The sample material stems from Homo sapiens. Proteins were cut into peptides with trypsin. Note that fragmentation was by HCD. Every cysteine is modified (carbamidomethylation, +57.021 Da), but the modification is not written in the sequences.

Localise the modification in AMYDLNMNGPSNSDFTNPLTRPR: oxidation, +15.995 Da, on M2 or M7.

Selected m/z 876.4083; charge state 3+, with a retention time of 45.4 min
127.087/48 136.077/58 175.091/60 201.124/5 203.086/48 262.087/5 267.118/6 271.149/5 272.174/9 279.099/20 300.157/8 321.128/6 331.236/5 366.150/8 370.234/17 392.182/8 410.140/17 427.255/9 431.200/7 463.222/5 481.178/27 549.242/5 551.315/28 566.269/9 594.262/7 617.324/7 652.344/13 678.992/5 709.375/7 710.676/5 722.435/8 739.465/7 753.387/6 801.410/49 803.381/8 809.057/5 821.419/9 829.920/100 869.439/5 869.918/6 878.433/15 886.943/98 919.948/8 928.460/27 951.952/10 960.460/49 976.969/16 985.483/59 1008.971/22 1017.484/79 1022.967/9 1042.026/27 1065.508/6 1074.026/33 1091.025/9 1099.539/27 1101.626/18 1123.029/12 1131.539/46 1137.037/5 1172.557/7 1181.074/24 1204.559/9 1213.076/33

The fragment evidence, b2 at 203.086, y17 2+ at 960.460 and y18 2+ at 1017.484, agrees with M7 but not with M2. The modification is placed on M7, which gives AMYDLNM(+15.99)NGPSNSDFTNPLTRPR.

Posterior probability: 0.99
Matched peaks:
829.920 y15 2+
886.943 y16 2+
1017.484 y18 2+
175.091 a2
985.483 y18-CH4SO 2+
136.077 Imm-Y
960.460 y17 2+
801.410 y14 2+
203.086 b2
1131.539 y20 2+
1213.076 y21 2+
1074.026 y19 2+
551.315 y9 2+
481.178 b4
928.460 y17-CH4SO 2+
1099.539 y20-CH4SO 2+
1042.026 y19-CH4SO 2+
1181.074 y21-CH4SO 2+
1008.971 y18-NH3 2+
279.099 int(YD)
1101.626 y9
370.234 y6 2+
410.140 int(MYD)
878.433 y16-NH3 2+
652.344 y11 2+
1123.029 y20-NH3 2+
951.952 y17-NH3 2+
1204.559 y21-NH3 2+
272.174 y2
427.255 y7 2+
566.269 a5
392.182 int(YDL)
722.435 y6-NH3
366.150 b3
739.465 y6
594.262 b5
1065.508 y19-NH3 2+
262.087 int(NM(+15.99))